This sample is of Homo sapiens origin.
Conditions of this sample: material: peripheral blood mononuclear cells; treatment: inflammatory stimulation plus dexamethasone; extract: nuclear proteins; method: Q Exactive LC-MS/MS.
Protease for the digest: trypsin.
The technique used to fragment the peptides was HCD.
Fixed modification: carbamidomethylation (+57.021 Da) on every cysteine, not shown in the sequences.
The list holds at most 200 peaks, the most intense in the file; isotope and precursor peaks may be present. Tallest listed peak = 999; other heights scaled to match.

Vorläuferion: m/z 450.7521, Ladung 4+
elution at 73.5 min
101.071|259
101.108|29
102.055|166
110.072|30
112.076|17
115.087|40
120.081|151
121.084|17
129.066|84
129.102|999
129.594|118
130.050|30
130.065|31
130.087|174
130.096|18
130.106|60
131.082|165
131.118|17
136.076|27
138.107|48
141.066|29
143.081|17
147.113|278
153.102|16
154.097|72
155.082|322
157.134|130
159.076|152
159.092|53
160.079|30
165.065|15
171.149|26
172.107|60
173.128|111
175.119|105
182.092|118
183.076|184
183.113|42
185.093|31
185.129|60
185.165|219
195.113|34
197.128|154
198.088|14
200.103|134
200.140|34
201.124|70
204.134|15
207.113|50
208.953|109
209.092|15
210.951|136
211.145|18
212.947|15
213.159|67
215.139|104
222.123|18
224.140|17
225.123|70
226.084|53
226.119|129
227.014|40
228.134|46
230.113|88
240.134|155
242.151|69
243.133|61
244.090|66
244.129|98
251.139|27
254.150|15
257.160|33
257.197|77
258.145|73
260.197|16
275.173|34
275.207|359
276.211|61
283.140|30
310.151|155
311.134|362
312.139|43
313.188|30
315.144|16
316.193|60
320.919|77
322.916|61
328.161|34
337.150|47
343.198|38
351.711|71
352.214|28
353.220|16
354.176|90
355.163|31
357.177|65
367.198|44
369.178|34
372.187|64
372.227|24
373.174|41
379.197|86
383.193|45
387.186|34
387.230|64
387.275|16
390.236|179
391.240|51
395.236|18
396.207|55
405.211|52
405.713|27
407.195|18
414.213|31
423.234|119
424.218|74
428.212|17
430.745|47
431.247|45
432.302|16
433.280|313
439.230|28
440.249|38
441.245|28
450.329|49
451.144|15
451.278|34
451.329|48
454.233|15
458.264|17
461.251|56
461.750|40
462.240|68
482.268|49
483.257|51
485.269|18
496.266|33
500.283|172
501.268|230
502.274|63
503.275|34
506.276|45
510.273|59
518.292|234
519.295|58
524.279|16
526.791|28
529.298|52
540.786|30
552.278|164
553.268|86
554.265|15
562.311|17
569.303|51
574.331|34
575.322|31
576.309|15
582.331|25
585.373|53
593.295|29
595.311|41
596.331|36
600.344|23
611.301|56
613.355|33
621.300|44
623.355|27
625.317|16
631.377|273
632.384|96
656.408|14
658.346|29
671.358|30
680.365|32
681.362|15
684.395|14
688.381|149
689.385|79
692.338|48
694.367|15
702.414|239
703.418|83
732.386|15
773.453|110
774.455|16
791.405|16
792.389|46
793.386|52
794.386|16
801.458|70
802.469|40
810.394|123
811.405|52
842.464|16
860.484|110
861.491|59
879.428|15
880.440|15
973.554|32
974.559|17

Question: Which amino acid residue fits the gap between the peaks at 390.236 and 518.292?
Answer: A difference of 128.056 is observed; it matches glutamine (Q), residue mass 128.059.

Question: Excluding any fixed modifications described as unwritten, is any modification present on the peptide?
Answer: No.

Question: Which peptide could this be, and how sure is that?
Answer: QAQLEKELSAALQDKK
Match probability: 99%

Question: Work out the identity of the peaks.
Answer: 147.113 [y(1)+], 275.207 [y(2)+], 138.107 [y(2)++], 390.236 [y(3)+], 518.292 [y(4)+], 631.377 [y(5)+], 316.193 [y(5)++], 702.414 [y(6)+], 351.711 [y(6)++], 773.453 [y(7)+], 387.230 [y(7)++], 860.484 [y(8)+], 430.745 [y(8)++], 200.103 [b(2)+], 328.161 [b(3)+], 441.245 [b(4)+], 414.213 [b(7)++], 129.102 [y(1)-H2O+], 130.087 [y(1)-NH3+], 257.197 [y(2)-H2O+], 129.594 [y(2)-NH3++], 372.227 [y(3)-H2O+], 500.283 [y(4)-H2O+], 501.268 [y(4)-NH3+], 251.139 [y(4)-NH3++], 343.198 [y(6)-NH3++], 182.092 [b(2)-H2O+], 183.076 [b(2)-NH3+], 310.151 [b(3)-H2O+], 311.134 [b(3)-NH3+], 423.234 [b(4)-H2O+], 424.218 [b(4)-NH3+], 552.278 [b(5)-H2O+], 553.268 [b(5)-NH3+], 810.394 [b(7)-NH3+], 405.211 [b(7)-H2O++], 462.240 [b(8)-NH3++], 540.786 [b(10)-H2O++], 576.309 [b(11)-H2O++], 101.071 [a(1)+], 172.107 [a(2)+], 115.087 [int. AA-CO], 131.082 [int. SA-CO], 141.066 [int. SA-H2O], 143.081 [int. AA], 157.134 [int. AL-CO], 159.076 [int. SA], 173.128 [int. LS-CO], 183.113 [int. LS-H2O], 185.129 [int. AL], 201.124 [int. LS], 215.139 [int. LE-CO], 225.123 [int. LE-H2O], 230.113 [int. SAA], 240.134 [int. EK-H2O], 242.151 [int. QL], 243.133 [int. LE], 244.129 [int. DK], 258.145 [int. EK], 313.188 [int. AQL], 357.177 [int. LQD], 369.178 [int. EKE-H2O], 372.187 [int. QDK], 387.186 [int. EKE], 428.212 [int. ALQD], 458.264 [int. KELS], 485.269 [int. LQDK], 101.108 [imm(K)], 102.055 [imm(E)], 160.079 [int. SA isotope], 276.211 [y(2)+ isotope], 312.139 [b(3)-NH3+ isotope], 352.214 [y(6)++ isotope], 391.240 [y(3)+ isotope], 405.713 [b(7)-H2O++ isotope], 431.247 [y(8)++ isotope], 502.274 [y(4)-NH3+ isotope], 503.275 [y(4)-NH3+ 2nd isotope], 519.295 [y(4)+ isotope], 632.384 [y(5)+ isotope], 703.418 [y(6)+ isotope], 774.455 [y(7)+ isotope], 811.405 [b(7)-NH3+ isotope], 861.491 [y(8)+ isotope]

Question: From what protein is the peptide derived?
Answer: Nuclear mitotic apparatus protein 1 (NUMA1, Q14980), residues 359 to 374.